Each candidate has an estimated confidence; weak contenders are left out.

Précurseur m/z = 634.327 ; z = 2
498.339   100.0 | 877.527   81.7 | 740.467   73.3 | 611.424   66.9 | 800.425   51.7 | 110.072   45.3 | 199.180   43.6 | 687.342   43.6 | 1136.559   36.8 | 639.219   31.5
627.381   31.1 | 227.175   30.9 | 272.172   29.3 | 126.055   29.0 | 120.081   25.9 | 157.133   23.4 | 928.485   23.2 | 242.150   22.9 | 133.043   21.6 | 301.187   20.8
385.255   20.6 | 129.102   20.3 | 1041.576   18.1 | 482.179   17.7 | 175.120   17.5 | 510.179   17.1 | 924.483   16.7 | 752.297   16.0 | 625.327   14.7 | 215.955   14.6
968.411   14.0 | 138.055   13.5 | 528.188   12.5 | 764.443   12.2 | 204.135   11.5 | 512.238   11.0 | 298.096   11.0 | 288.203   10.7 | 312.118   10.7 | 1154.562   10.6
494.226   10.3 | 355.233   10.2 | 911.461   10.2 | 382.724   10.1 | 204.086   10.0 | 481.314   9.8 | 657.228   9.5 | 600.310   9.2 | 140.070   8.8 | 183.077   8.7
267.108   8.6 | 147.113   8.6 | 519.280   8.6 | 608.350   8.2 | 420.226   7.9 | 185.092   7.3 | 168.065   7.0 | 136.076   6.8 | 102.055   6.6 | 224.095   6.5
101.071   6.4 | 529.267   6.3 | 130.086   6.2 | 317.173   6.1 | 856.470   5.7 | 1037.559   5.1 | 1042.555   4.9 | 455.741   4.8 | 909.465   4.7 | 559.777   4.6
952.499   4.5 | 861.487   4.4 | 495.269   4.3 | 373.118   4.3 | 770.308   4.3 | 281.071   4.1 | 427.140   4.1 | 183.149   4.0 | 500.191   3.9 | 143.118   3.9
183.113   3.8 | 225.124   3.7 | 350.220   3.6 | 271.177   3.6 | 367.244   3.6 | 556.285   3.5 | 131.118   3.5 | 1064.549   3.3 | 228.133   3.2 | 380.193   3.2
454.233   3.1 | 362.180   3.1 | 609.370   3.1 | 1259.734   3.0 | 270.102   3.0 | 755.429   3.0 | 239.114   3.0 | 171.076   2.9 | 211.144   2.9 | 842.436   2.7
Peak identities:
- 102.055: a1
- 110.072: imm(H)
- 133.043: imm(C(cam))
- 271.177: y2-NH3
- 288.203: y2
- 362.180: internal HEL-H2O
- 367.244: internal PIR
- 373.118: b3-H2O
- 380.193: internal HEL
- 427.140: internal C(cam)HE
- 481.314: y4-NH3
- 498.339: y4
- 500.191: a4
- 510.179: b4-H2O
- 519.280: y8^2
- 528.188: b4
- 559.777: b9-H2O^2
- 611.424: y5
- 625.327: p-H2O^2
- 639.219: b5-H2O
- 657.228: b5
- 740.467: y6
- 752.297: b6-H2O
- 770.308: b6
- 877.527: y7
- 1037.559: y8
- 1136.559: b9
Candidate: ETC(cam)HELPIRI
ID confidence: 0.99
Close rivals: nothing close
Modifications: carbamidomethylation on C3; Elemental formula: C54H90N16O17S; Theoretical neutral mass: 1266.6391 Da; Cleavages seen: 7 of 9; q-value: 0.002; Taxon: Mus musculus; Measured neutral mass: 1266.639 Da

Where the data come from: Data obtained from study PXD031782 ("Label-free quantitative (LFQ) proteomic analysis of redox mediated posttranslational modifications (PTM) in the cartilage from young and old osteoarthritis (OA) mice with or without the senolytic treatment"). Taxon: Mus musculus. Experimental condition: strain: C57BL/6; material: knee joint cartilage; health: osteoarthritis (anterior cruciate ligament transection). Peptides were produced with trypsin as the protease. Instrument for these spectra: Q Exactive HF.